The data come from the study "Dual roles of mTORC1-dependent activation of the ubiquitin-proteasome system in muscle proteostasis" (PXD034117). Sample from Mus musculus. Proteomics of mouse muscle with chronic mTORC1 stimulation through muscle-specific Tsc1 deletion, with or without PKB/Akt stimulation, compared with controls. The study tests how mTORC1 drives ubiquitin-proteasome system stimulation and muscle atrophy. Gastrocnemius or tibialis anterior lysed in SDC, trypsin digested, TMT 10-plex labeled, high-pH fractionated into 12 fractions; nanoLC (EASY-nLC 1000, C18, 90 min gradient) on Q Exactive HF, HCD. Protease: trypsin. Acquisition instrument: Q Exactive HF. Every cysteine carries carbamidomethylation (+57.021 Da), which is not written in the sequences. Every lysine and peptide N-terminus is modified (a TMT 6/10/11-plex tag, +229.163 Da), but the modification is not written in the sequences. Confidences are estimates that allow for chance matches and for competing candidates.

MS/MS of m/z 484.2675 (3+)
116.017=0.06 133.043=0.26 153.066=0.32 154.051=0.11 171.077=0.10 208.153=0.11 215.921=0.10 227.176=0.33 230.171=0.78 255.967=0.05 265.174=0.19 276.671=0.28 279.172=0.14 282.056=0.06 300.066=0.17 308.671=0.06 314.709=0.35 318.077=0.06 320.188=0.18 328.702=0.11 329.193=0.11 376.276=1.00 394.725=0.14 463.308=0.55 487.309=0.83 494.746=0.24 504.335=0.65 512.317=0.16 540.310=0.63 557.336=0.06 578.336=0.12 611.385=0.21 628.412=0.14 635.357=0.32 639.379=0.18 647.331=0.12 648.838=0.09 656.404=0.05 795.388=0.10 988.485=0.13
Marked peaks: 133.043 imm C(cam) | 230.171 tag ion | 279.172 b3++ | 376.276 y1+ | 463.308 y2+ | 494.746 b7++ | 540.310 b3-NH3+ | 557.336 b3+ | 578.336 y3+ | 628.412 a4+ | 635.357 y4+ | 639.379 b4-NH3+ | 656.404 b4+ | 795.388 y5+ | 988.485 b7+
What it could be:
- RGNVCGDSK (99%)
Modifications: only the fixed ones
Calculated mass: 1449.7764 Da
Mass error: +2.9 ppm
Intensity explained: 49%
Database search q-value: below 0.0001
Protein: Elongation factor 1-alpha 2 (Eef1a2, P62631)
Residues: 322-330
Observed mass: 1449.781 Da